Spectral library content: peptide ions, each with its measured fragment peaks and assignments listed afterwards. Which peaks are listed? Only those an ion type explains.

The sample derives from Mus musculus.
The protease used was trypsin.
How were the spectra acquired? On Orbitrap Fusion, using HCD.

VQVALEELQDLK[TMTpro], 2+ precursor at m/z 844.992
101.072	9	imm. Q
171.113	13	internal VA
185.129	14	internal AL
211.108	12	b2-NH3
228.135	100	b2
243.135	17	internal LE
299.173	17	internal QVA
305.217	30	cleaved tag
314.173	9	internal ALE
327.204	35	b3
398.243	17	b4
412.257	14	internal QVAL
451.324	81	y1
564.408	32	y2
679.437	39	y3
789.490	10	y4-H2O
790.471	20	y4-NH3
807.495	37	y4
920.580	28	y5
1049.625	27	y6
1160.657	10	y7-H2O
1178.664	25	y7
1291.751	15	y8
1362.783	11	y9
P(correct): 0.99

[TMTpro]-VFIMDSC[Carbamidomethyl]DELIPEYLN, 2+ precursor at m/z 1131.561
120.081	21	imm. F
136.076	18	imm. Y
390.167	100	internal PEY
404.284	28	b1
551.354	38	b2
635.305	41	y5
664.439	31	b3
795.477	29	b4
910.504	24	b5
1401.643	48	b9
1514.719	33	b10
P(correct): 0.99

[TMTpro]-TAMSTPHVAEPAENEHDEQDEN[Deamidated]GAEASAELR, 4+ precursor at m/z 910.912
110.072	30	imm. H
175.120	10	y1
207.125	33	internal PH-CO
235.120	35	internal PH
288.205	21	y2
334.188	9	internal PHV
477.303	21	b2
515.773	100	b7++
541.227	9	internal PAENE
565.307	24	b8++
575.318	10	y5
600.827	24	b9++
608.344	25	b3
646.356	18	y6
665.347	45	b10++
677.364	11	b4-H2O
695.377	30	b4
768.428	9	a5
775.400	11	y7
778.414	33	b5-H2O
796.424	69	b5
903.458	49	y9
1018.488	21	y10
1147.521	21	y11
1147.979	17	y21-NH3++
1156.484	31	y21++
1212.498	9	y22-NH3++
1256.526	15	y23++
1262.557	22	y12
1634.679	13	y15
P(correct): 0.99